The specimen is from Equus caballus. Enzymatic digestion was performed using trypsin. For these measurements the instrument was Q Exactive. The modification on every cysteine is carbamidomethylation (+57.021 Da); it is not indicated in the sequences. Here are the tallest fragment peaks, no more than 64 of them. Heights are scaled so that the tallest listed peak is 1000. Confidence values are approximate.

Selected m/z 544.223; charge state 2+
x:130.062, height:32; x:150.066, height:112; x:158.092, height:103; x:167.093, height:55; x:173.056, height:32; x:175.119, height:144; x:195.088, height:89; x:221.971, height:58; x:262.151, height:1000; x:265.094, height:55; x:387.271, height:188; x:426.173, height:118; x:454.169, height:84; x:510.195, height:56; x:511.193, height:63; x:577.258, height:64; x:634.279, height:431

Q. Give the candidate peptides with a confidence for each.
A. GDSGHGAEDSR (firm)

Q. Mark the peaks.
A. y1-NH3 = 158.092, GH-CO internal = 167.093, b2 = 173.056, y1 = 175.119, GH internal = 195.088, y2 = 262.151, a5 = 426.173, b5 = 454.169, b6 = 511.193, y5 = 577.258, y6 = 634.279

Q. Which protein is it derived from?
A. Serum amyloid A protein (LOC102150143, F6ZPQ6), residues 91 to 101.

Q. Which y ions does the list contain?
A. y1, y2, y5 and y6.